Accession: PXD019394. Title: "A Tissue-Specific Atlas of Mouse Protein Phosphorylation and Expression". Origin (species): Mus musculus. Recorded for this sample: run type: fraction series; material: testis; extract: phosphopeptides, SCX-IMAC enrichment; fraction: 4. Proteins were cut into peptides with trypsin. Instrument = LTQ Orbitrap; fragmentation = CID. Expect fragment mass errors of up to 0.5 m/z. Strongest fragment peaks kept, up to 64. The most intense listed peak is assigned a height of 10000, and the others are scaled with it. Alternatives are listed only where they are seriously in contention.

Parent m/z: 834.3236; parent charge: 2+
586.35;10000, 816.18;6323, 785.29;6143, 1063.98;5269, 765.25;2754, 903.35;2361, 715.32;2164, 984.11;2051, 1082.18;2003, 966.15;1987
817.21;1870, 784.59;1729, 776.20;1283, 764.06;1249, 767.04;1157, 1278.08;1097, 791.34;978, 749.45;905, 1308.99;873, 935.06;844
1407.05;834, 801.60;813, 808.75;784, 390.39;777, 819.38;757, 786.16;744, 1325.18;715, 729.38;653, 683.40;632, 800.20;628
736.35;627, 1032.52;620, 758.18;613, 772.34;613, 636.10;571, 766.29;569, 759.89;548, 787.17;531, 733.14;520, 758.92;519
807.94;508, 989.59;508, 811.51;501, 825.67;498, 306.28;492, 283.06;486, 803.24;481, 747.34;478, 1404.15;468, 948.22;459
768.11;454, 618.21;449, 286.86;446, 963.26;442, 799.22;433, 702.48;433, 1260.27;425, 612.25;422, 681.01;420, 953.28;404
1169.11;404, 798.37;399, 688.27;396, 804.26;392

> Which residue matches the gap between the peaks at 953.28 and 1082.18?
gap=128.90; residue=glutamate (E); residue mass=129.04

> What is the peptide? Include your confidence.
(-17.03)-QS(+79.97)GDGQESTEPVENK 99%

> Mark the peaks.
586.35 y5 | 618.21 b6-18 | 636.10 b6 | 715.32 y6 | 765.25 b7 | 766.29 b7 isotope | 785.29 precursor-98^2 | 798.37 y7-18 | 799.22 y7-17 | 816.18 y7 | 817.21 y7 isotope | 903.35 y8 | 935.06 b9-18 | 953.28 b9 | 984.11 b10-98 | 1032.52 y9 | 1082.18 b10 | 1260.27 b12-18

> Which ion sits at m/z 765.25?
m/z 765.25: b7, the first 7 residues (QSGDGQE), charge 1+.

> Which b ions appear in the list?
b6, b7, b9 and b10.